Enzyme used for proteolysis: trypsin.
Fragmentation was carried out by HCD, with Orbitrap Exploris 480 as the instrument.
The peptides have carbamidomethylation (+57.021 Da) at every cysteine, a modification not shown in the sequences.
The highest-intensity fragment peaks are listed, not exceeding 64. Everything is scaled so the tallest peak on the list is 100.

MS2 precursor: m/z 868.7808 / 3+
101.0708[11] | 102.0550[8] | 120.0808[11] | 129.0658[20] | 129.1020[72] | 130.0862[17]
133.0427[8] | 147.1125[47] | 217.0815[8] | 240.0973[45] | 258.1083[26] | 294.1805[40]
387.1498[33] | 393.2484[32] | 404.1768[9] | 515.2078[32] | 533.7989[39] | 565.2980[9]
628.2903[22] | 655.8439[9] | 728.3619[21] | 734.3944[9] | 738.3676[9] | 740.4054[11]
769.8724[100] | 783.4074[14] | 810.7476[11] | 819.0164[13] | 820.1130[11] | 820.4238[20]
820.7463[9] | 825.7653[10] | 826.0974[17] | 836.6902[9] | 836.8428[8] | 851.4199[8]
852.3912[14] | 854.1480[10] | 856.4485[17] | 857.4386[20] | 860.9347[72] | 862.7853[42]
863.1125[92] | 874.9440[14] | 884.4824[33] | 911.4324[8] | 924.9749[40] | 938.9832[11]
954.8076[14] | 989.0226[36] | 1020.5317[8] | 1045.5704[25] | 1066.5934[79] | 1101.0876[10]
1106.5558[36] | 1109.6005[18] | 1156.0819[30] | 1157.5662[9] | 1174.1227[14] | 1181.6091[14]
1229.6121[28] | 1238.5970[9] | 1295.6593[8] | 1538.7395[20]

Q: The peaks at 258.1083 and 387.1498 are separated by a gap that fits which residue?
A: gap=129.0415; residue=glutamate (E); residue mass=129.0426

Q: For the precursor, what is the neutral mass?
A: 2603.321 Da = 3 × (m/z − 1.00728).

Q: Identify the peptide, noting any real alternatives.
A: [+42.0106]-SQEQLKKPQGEQDPIKYGDVFK
How sure: confident, 99%
Next best: -

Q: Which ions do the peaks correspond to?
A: {"101.0708": "imm. Q", "102.0550": "a1", "120.0808": "imm. F", "129.1020": "y1-H2O", "130.0862": "y1-NH3", "147.1125": "y1", "240.0973": "b2-H2O", "258.1083": "b2", "294.1805": "y2", "387.1498": "b3", "393.2484": "y3", "515.2078": "b4", "533.7989": "y9^2+", "565.2980": "y5", "628.2903": "b5", "728.3619": "y6", "738.3676": "b6-H2O", "769.8724": "b13^2+", "825.7653": "y21^3+", "826.0974": "y21^3+ 13C", "856.4485": "y7", "860.9347": "y15^2+", "862.7853": "prec-H2O^3+", "863.1125": "prec-NH3^3+", "874.9440": "b15^2+", "884.4824": "b7", "924.9749": "y16^2+", "938.9832": "b16^2+", "989.0226": "y17^2+", "1020.5317": "b17^2+", "1045.5704": "y18^2+", "1066.5934": "y9", "1101.0876": "y19-NH3^2+", "1106.5558": "b19^2+", "1109.6005": "b9", "1156.0819": "b20^2+", "1174.1227": "y20^2+", "1181.6091": "y10", "1229.6121": "b21^2+", "1295.6593": "b11", "1538.7395": "b13"}